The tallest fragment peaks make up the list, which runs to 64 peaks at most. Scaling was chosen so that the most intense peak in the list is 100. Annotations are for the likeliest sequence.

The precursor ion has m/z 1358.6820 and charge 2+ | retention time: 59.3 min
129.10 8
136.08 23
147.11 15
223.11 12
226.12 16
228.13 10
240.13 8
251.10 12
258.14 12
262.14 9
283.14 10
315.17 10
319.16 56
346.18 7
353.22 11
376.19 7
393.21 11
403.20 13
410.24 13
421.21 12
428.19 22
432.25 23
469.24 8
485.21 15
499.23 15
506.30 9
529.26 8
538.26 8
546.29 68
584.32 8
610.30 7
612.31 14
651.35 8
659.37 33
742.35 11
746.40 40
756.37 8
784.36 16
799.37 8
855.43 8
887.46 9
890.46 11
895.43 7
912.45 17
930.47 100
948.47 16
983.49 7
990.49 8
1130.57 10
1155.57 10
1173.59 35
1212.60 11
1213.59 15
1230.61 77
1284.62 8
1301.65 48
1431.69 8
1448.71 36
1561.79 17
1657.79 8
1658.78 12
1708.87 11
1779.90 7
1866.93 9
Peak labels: 147.11 [y1]; 262.14 [y2]; 319.16 [y3]; 432.25 [y4]; 546.29 [y5]; 659.37 [y6]; 746.40 [y7]; 948.47 [y8]; 1173.59 [y10]; 1230.61 [y11]; 1301.65 [y12]; 1448.71 [y13]; 1561.79 [y14]; 1708.87 [y15]; 1779.90 [y16]; 890.46 [y16(2+)]; 1866.93 [y17]; 251.10 [b2]; 421.21 [b4]; 1155.57 [b12]; 129.10 [y1-H2O]; 529.26 [y5-NH3]; 930.47 [y8-H2O]; 1212.60 [y11-H2O]; 1213.59 [y11-NH3]; 1284.62 [y12-NH3]; 1431.69 [y13-NH3]; 346.18 [b3-H2O]; 403.20 [b4-H2O]; 990.49 [b11-H2O]; 223.11 [a2]; 393.21 [a4]; 226.12 [int PQ]; 228.13 [int IN]; 240.13 [int SIG-H2O]; 258.14 [int SIG]; 283.14 [int GPQ]; 315.17 [int SIN]; 428.19 [int PQW(ox)]; 485.21 [int GPQW(ox)]; 742.35 [int PQW(ox)SIN]; 136.08 [Imm-Y]
Possible peptides:
#1 YSIGLGSTASAFLFAGPQW(ox)SINIGDK [90%]
PTMs: oxidation on W19 | Calculated mass: 2715.3544 Da | Mass error: -1.8 ppm | Intensity explained: 80% | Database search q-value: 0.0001 | Order taken from the database: Y1-S2, I3-G4, L5-A9, P17-Q18

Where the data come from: Species sampled: Prevotella intermedia ATCC 25611 = DSM 20706. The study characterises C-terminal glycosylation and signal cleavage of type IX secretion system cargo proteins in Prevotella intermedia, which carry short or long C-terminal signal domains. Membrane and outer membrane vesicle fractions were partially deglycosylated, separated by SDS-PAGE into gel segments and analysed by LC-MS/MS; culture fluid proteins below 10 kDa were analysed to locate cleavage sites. Sample details: strain: ATCC 25611; medium: brain-heart infusion and tryptic soy broth with hemin, vitamin K and cysteine; time: 24 h growth. Peptides were generated by digestion with trypsin. Instrument for these spectra: Orbitrap Fusion Lumos.